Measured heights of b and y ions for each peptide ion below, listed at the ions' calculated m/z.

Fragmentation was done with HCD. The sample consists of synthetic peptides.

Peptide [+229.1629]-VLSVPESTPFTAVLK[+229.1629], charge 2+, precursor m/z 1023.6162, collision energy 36
```text
329.239 ... 4799 [b1]
376.276 ... 3798 [y1]
442.323 ... 3701 [b2]
489.360 ... 3200 [y2]
529.355 ... 9999 [b3]
588.428 ... 1700 [y3]
628.423 ... 7597 [b4]
659.465 ... 1500 [y4]
709.908 ... 400 [y11 2+]
760.513 ... 1100 [y5]
854.518 ... 800 [b6]
907.581 ... 200 [y6]
941.551 ... 700 [b7]
1004.634 ... 4199 [y7]
1042.598 ... 1400 [b8]
1105.682 ... 600 [y8]
1192.714 ... 800 [y9]
1286.719 ... 200 [b10]
1321.756 ... 300 [y10]
1387.767 ... 200 [b11]
1418.809 ... 6801 [y11]
1458.804 ... 400 [b12]
1517.878 ... 500 [y12]
1557.873 ... 300 [b13]
1604.910 ... 700 [y13]
1670.957 ... 200 [b14]
1717.994 ... 600 [y14]
```

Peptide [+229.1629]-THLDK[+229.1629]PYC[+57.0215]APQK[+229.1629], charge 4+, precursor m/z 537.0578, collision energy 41
```text
234.642 ... 1600 [b2 2+]
291.184 ... 1800 [b3 2+]
301.197 ... 3798 [y3 2+]
331.218 ... 1800 [b1]
348.698 ... 7099 [b4 2+]
351.887 ... 5000 [b5 3+]
376.276 ... 7699 [y1]
384.238 ... 2900 [b6 3+]
438.592 ... 500 [b7 3+]
468.277 ... 6201 [b2]
504.334 ... 5898 [y2]
527.326 ... 9599 [b5 2+]
575.853 ... 600 [b6 2+]
581.361 ... 1000 [b3]
601.387 ... 9999 [y3]
657.385 ... 2300 [b7 2+]
672.424 ... 1200 [y4]
696.388 ... 4199 [b4]
737.400 ... 1100 [b8 2+]
772.918 ... 300 [b9 2+]
832.455 ... 400 [y5]
```

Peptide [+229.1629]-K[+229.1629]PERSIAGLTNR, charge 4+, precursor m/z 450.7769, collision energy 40
```text
175.119 ... 9999 [y1]
252.150 ... 200 [y4 2+]
289.162 ... 1100 [y2]
294.218 ... 3100 [b1 2+]
323.880 ... 2300 [b4 3+]
352.890 ... 600 [b5 3+]
390.210 ... 2900 [y3]
390.585 ... 300 [b6 3+]
407.265 ... 2500 [b3 2+]
414.264 ... 600 [b7 3+]
433.271 ... 2300 [b8 3+]
470.966 ... 700 [b9 3+]
485.316 ... 300 [b4 2+]
494.288 ... 1500 [y9 2+]
503.294 ... 1000 [y4]
504.648 ... 500 [b10 3+]
528.832 ... 400 [b5 2+]
542.663 ... 1400 [b11 3+]
560.315 ... 5297 [y5]
587.428 ... 900 [b1]
607.336 ... 2800 [y11 2+]
620.893 ... 500 [b7 2+]
631.352 ... 6498 [y6]
649.403 ... 3000 [b8 2+]
705.945 ... 400 [b9 2+]
744.436 ... 2900 [y7]
831.468 ... 2099 [y8]
```

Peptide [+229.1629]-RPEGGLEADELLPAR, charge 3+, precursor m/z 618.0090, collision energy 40
```text
172.108 ... 300 [y3 2+]
175.119 ... 5097 [y1]
193.639 ... 400 [b1 2+]
242.166 ... 100 [b2 2+]
246.156 ... 400 [y2]
306.687 ... 1300 [b3 2+]
335.198 ... 300 [b4 2+]
343.209 ... 5200 [y3]
349.713 ... 800 [y6 2+]
363.708 ... 1400 [b5 2+]
386.271 ... 800 [b1]
420.250 ... 1200 [b6 2+]
456.293 ... 2800 [y4]
484.772 ... 4399 [b7 2+]
520.290 ... 1200 [b8 2+]
569.377 ... 3300 [y5]
577.804 ... 9999 [b9 2+]
642.325 ... 6899 [b10 2+]
669.388 ... 100 [b4]
698.420 ... 4299 [y6]
698.867 ... 1899 [b11 2+]
726.410 ... 800 [b5]
733.878 ... 100 [y14 2+]
755.409 ... 300 [b12 2+]
813.446 ... 2700 [y7]
839.494 ... 700 [b6]
884.484 ... 2800 [y8]
968.536 ... 900 [b7]
1013.526 ... 1300 [y9]
1039.573 ... 200 [b8]
1154.600 ... 1700 [b9]
1183.632 ... 200 [y11]
1240.653 ... 600 [y12]
1283.643 ... 1400 [b10]
1396.727 ... 300 [b11]
1466.749 ... 500 [y14]
```

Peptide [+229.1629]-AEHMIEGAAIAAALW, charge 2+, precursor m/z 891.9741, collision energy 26
```text
205.097 ... 400 [y1]
318.181 ... 700 [y2]
460.255 ... 100 [y4]
499.252 ... 200 [b7 2+]
531.293 ... 200 [y5]
534.771 ... 1400 [b8 2+]
570.289 ... 6401 [b9 2+]
626.831 ... 5200 [b10 2+]
662.350 ... 8798 [b11 2+]
697.869 ... 9999 [b12 2+]
733.387 ... 6201 [b13 2+]
789.929 ... 600 [b14 2+]
811.433 ... 200 [b5]
940.476 ... 200 [b6]
1068.535 ... 200 [b8]
1139.572 ... 300 [b9]
1252.656 ... 300 [b10]
1323.693 ... 200 [b11]
1394.730 ... 100 [b12]
1465.767 ... 100 [b13]
```

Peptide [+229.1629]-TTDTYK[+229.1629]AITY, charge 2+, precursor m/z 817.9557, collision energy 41
```text
182.081 ... 300 [y1]
283.129 ... 400 [y2]
331.218 ... 2700 [b1]
432.266 ... 1300 [b2]
547.292 ... 9999 [b3]
584.834 ... 5800 [b6 2+]
620.353 ... 4899 [b7 2+]
648.340 ... 3701 [b4]
676.895 ... 900 [b8 2+]
727.419 ... 300 [b9 2+]
811.404 ... 2800 [b5]
824.508 ... 1100 [y5]
987.571 ... 500 [y6]
1088.619 ... 600 [y7]
1168.661 ... 400 [b6]
1203.646 ... 200 [y8]
1304.694 ... 200 [y9]
```

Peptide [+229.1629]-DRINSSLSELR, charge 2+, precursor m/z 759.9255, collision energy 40
```text
175.119 ... 9999 [y1]
288.203 ... 9398 [y2]
345.197 ... 2400 [b1]
408.232 ... 300 [b5 2+]
417.246 ... 500 [y3]
451.748 ... 1200 [b6 2+]
501.298 ... 900 [b2]
504.278 ... 500 [y4]
508.290 ... 700 [b7 2+]
551.806 ... 1500 [b8 2+]
587.831 ... 3000 [y10 2+]
616.328 ... 2400 [b9 2+]
617.362 ... 700 [y5]
672.870 ... 1000 [b10 2+]
704.394 ... 600 [y6]
791.426 ... 800 [y7]
902.489 ... 700 [b6]
905.469 ... 1400 [y8]
1015.573 ... 200 [b7]
1018.553 ... 1999 [y9]
1102.605 ... 900 [b8]
1174.654 ... 500 [y10]
1231.648 ... 3300 [b9]
1344.732 ... 1600 [b10]
```

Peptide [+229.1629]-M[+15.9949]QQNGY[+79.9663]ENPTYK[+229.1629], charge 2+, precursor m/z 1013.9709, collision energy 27
```text
376.276 ... 9999 [y1]
377.206 ... 3401 [b1]
505.264 ... 2600 [b2]
539.339 ... 4099 [y2]
633.323 ... 2300 [b3]
737.440 ... 8798 [y4]
747.366 ... 2900 [b4]
851.482 ... 2900 [y5]
980.525 ... 900 [y6]
1047.417 ... 900 [b6]
1176.459 ... 2400 [b7]
1280.576 ... 1100 [y8]
1290.502 ... 3601 [b8]
1394.619 ... 1800 [y9]
1488.603 ... 800 [b10]
1651.666 ... 1100 [b11]
```

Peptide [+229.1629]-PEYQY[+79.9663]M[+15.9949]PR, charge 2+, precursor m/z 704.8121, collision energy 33
```text
175.119 ... 3300 [y1]
272.172 ... 5800 [y2]
327.223 ... 300 [b1]
419.207 ... 600 [y3]
456.266 ... 9999 [b2]
619.329 ... 3701 [b3]
662.237 ... 800 [y4]
747.387 ... 4399 [b4]
790.295 ... 700 [y5]
953.359 ... 2500 [y6]
990.417 ... 3100 [b5]
1082.401 ... 400 [y7]
1137.453 ... 2800 [b6]
1234.505 ... 1000 [b7]
```

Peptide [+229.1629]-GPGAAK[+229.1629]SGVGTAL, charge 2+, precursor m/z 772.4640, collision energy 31
```text
132.102 ... 100 [y1]
203.139 ... 400 [y2]
287.192 ... 5698 [b1]
304.187 ... 100 [y3]
361.208 ... 200 [y4]
384.244 ... 300 [b2]
441.266 ... 700 [b3]
470.803 ... 3000 [b6 2+]
512.303 ... 1400 [b4]
514.319 ... 2300 [b7 2+]
542.829 ... 2700 [b8 2+]
583.340 ... 1000 [b5]
592.364 ... 9198 [b9 2+]
604.330 ... 200 [y7]
620.874 ... 4899 [b10 2+]
629.372 ... 2099 [y12 2+]
671.398 ... 9999 [b11 2+]
706.917 ... 9901 [b12 2+]
940.598 ... 200 [b6]
961.588 ... 500 [y8]
1027.630 ... 200 [b7]
1032.625 ... 500 [y9]
1084.651 ... 100 [b8]
1103.662 ... 200 [y10]
1160.684 ... 200 [y11]
1183.720 ... 100 [b9]
1257.736 ... 200 [y12]
```

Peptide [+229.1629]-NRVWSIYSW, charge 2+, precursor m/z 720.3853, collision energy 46
```text
205.097 ... 9999 [y1]
292.129 ... 4655 [y2]
344.213 ... 3447 [b1]
393.235 ... 1551 [b4 2+]
436.751 ... 5517 [b5 2+]
493.293 ... 1379 [b6 2+]
500.314 ... 5170 [b2]
599.383 ... 1723 [b3]
785.462 ... 1897 [b4]
872.494 ... 5864 [b5]
985.578 ... 862 [b6]
1096.557 ... 1207 [y8]
```

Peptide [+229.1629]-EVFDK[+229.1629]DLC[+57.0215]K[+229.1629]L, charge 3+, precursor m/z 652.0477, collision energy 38
```text
132.102 ... 200 [y1]
359.213 ... 4399 [b1]
458.281 ... 2300 [b2]
489.360 ... 1500 [y2]
539.321 ... 800 [b5 2+]
596.834 ... 9599 [b6 2+]
605.350 ... 1200 [b3]
617.883 ... 9999 [y6 2+]
649.390 ... 2600 [y3]
653.376 ... 1100 [b7 2+]
675.397 ... 800 [y7 2+]
720.377 ... 6699 [b4]
733.392 ... 1100 [b8 2+]
748.931 ... 2300 [y8 2+]
762.474 ... 4799 [y4]
798.465 ... 2300 [y9 2+]
877.501 ... 1400 [y5]
1077.635 ... 800 [b5]
1192.661 ... 600 [b6]
```

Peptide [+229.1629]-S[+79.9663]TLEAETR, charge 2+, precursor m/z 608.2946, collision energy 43
```text
175.119 ... 9999 [y1]
276.167 ... 8798 [y2]
397.169 ... 1000 [b1]
405.209 ... 600 [y3]
476.246 ... 3999 [y4]
498.216 ... 200 [b2]
605.289 ... 1200 [y5]
611.300 ... 600 [b3]
718.373 ... 1100 [y6]
740.343 ... 1100 [b4]
811.380 ... 400 [b5]
819.421 ... 1300 [y7]
940.423 ... 200 [b6]
```

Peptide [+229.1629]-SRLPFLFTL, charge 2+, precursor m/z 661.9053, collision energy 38
```text
132.102 ... 1200 [y1]
233.150 ... 6498 [y2]
317.202 ... 300 [b1]
342.224 ... 700 [b4 2+]
380.218 ... 600 [y3]
415.758 ... 5400 [b5 2+]
472.300 ... 9999 [b6 2+]
473.303 ... 1800 [b2]
545.834 ... 9799 [b7 2+]
586.387 ... 700 [b3]
596.358 ... 4599 [b8 2+]
683.440 ... 100 [b4]
737.423 ... 400 [y6]
830.509 ... 2099 [b5]
850.507 ... 100 [y7]
943.593 ... 2900 [b6]
1006.608 ... 200 [y8]
1090.661 ... 1200 [b7]
1191.709 ... 200 [b8]
```